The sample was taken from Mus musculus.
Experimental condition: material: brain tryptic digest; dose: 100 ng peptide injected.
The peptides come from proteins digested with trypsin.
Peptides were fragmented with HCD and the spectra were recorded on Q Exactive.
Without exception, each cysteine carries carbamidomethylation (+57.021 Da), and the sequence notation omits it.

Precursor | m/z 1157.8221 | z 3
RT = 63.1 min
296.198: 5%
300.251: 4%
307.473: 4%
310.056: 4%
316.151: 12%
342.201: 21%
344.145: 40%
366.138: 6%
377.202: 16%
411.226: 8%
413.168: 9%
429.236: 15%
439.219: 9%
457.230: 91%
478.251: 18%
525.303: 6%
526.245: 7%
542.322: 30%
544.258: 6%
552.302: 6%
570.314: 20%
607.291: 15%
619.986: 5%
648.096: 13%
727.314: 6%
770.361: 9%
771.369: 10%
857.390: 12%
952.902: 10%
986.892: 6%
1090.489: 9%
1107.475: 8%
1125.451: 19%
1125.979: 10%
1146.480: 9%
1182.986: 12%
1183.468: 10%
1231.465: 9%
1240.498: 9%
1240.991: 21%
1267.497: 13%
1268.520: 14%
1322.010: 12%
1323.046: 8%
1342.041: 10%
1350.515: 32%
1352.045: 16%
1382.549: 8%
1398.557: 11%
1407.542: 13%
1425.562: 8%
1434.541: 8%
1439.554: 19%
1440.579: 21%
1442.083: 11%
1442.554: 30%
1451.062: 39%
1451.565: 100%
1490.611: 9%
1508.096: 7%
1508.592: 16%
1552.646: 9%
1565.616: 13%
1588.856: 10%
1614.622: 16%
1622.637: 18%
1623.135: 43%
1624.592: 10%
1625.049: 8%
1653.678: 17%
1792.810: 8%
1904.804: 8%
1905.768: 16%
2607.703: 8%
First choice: LLDDISN(+0.98)GYDDTEDGGHTLGDCSYSYETTEK
ID confidence: 60%
Other contenders: LLDDISNGYDDTEDGGHTLGDCSYSYETTEK picked at isotope +1 (30%)
The 1 Da shift has two readings: isotope or deamidation.
Source protein: Microtubule-associated protein 1B (Map1b, P14873); Protein positions: 1979-2009; Species: Mus musculus; Observed mass: 3470.444 Da
Annotation, taking the likeliest candidate: 1451.565 y26(2+), 457.230 b4, 1623.135 y29(2+), 344.145 int(LDD), 1350.515 y24(2+), 1442.554 y26-H2O(2+), 542.322 a5, 342.201 b3, 1240.991 y22(2+) iso1, 570.314 b5, 1125.451 y20(2+), 1439.554 y12, 478.251 y4, 1653.678 y14, 1508.592 y27(2+) iso1, 1614.622 y29-NH3(2+), 377.202 y3, 607.291 y5, 429.236 a4, 1267.497 y10, 1565.616 y28(2+), 1322.010 y23(2+), 1182.986 b22(2+), 857.390 y7, 316.151 int(DIS), 952.902 y17(2+), 1342.041 y24-NH3(2+), 770.361 y6, 1240.498 y22(2+), 1552.646 y13, 439.219 b4-H2O, 1231.465 y22-H2O(2+), 1904.804 y17, 1382.549 y11, 1107.475 b10, 1508.096 y27(2+), 552.302 b5-H2O